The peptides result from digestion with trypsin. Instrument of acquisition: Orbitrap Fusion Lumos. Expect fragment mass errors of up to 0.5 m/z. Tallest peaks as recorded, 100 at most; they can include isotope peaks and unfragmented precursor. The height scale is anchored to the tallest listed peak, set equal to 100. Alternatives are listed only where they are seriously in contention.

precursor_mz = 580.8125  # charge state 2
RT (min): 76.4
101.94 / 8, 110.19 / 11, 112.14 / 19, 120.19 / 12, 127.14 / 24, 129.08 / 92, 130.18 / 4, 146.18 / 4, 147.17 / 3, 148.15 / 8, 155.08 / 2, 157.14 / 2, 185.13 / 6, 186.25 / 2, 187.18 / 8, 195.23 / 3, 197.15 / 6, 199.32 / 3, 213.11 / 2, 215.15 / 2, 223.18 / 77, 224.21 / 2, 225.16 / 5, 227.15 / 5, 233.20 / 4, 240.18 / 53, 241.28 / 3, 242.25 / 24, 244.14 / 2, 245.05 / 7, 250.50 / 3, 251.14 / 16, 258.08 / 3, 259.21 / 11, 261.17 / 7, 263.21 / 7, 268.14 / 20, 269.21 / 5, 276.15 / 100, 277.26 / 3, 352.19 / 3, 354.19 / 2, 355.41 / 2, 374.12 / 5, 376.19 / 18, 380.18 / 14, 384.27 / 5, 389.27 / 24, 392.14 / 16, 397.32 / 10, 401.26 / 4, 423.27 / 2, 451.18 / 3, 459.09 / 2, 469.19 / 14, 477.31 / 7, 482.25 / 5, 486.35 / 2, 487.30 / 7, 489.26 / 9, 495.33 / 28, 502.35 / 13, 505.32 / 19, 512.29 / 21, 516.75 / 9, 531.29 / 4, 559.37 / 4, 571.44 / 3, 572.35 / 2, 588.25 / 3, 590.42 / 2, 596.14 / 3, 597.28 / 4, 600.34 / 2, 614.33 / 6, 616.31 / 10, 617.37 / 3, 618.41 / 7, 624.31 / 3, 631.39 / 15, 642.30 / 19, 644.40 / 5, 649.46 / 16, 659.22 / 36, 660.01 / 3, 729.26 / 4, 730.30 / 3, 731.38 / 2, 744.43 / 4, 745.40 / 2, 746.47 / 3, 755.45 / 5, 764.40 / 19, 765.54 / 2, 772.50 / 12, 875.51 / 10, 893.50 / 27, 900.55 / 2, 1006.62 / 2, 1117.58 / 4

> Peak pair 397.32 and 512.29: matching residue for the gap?
The difference is 114.97, which corresponds to aspartate (D), residue mass 115.03.

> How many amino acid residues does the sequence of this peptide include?
The peptide has 9 residues.

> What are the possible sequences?
(+26)-QLEDFLIKE
Probability correct: 85%
Other contenders: none

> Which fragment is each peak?
immonium F (120.19); a1 (127.14); y1 (148.15); b1 (155.08); a2 (240.18); b2-NH3 (251.14); y2-NH3 (259.21); b2 (268.14); y2 (276.15); b3-NH3 (380.18); y3 (389.27); b3 (397.32); y4 (502.35); b4 (512.29); y5-H2O (631.39); b5-NH3 (642.30); y5 (649.46); b5 (659.22); a6 (744.43); y6-H2O (746.47); b6-NH3 (755.45); y6 (764.40); y6 M+1 (765.54); b6 (772.50); y7-H2O (875.51); y7 (893.50); y8 (1006.62)

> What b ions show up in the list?
b1, b2, b3, b4, b5 and b6.

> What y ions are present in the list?
y1, y2, y3, y4, y5, y6, y7 and y8.

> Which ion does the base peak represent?
Peak m/z 276.15 -> y2: the last 2 residues (KE), charge 1+.

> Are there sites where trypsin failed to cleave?
Number missed: 1, directly after K8.